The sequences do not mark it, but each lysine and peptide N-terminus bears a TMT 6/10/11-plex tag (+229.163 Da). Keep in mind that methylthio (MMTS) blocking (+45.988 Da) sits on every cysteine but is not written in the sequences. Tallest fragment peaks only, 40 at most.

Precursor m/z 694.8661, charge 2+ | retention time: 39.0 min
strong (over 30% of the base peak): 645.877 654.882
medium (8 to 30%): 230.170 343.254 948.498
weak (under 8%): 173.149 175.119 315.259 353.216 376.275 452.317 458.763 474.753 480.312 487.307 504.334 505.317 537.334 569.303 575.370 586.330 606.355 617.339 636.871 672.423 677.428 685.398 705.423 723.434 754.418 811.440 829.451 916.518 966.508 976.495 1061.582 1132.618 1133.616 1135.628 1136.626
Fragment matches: y1 (175.12), cleaved tag (230.17), a1 (315.26), b1 (343.25), b5-H3PO4++ (353.22), a2 (452.32), b7-H3PO4++ (458.76), y9-H3PO4++ (474.75), b2 (480.31), b3 (537.33), y5-NH3 (569.30), y5 (586.33), b4-H3PO4 (606.36), precursor-H3PO4++ (645.88), y6 (685.40), b5-H3PO4 (705.42), y7-H3PO4 (754.42), y8-H3PO4 (811.44), b7-H3PO4 (916.52), y9-H3PO4 (948.50)
Rank 1: LHGS[Phospho]VPNLSR [very strong]
Modified residues: phosphorylation on S4
Elemental formula: C54[13C]4H99N17[15N]O19P
Calculated monoisotopic mass: 1387.7176 Da
Backbone bonds with an ion: 6 of 9
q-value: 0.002
Protein: Oxysterol-binding protein (Osbpl7, A2A716)
Taxon: Mus musculus
Order not fixed by the main ion series: P6-S9

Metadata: Source organism: Mus musculus. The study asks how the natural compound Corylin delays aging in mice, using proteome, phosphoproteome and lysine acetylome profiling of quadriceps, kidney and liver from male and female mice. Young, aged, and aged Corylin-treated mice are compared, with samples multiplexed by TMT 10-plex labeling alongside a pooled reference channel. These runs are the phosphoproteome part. Sample conditions: strain: C57BL/6J; material: quadriceps muscle; extract: TiO2 phosphopeptide enrichment (acetyl-lysine flow-through); sex: female; mixed groups: young, aged, aged + Corylin, pooled reference. Proteins were subjected to digestion with trypsin. The instrument in this experiment was Orbitrap Fusion Lumos.